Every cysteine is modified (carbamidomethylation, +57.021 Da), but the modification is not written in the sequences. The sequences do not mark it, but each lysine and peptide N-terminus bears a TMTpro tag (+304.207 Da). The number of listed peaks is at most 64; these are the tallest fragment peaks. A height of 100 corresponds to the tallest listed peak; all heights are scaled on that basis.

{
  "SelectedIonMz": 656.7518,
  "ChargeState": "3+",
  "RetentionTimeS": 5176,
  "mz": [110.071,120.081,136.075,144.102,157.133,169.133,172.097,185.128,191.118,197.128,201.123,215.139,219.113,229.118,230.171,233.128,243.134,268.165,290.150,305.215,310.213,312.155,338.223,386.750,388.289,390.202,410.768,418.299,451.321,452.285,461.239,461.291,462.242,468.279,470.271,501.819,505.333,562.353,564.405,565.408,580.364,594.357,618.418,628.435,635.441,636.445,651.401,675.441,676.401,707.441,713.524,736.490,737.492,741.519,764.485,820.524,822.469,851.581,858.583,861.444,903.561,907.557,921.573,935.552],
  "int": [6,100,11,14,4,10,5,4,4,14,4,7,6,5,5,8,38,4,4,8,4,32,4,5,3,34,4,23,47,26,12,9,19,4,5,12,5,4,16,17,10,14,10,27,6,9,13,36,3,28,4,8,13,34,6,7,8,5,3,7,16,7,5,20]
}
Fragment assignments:
* 451.321 = y1 +K
* 580.364 = y2 +E
* 651.401 = y3 +A
* 764.485 = y4 +L
* 452.285 = b1 +F
* 594.357 = b3 +AA
* 707.441 = b4 +L
* 820.524 = b5 +I
* 921.573 = b6 +T
* 562.353 = y2-H2O
* 903.561 = b6-H2O
* 120.081 = imm F
* 305.215 = intact tag
Candidates: {"FAALITVLALAEK": "very high, 99%"}
Modifications: only the fixed ones | Calculated monoisotopic mass: 1967.2316 Da | Error: +1.0 ppm | Share of listed intensity explained: 34% | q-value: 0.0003 | From protein: HEAT repeat-containing protein 1 (HEATR1, Q9H583) | Organism: Homo sapiens | Neutral mass: 1967.234 Da

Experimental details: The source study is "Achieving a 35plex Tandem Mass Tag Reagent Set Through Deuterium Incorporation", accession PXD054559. Source species: Homo sapiens. Experimental condition: material: cells. Protease: trypsin. Fragmented using HCD.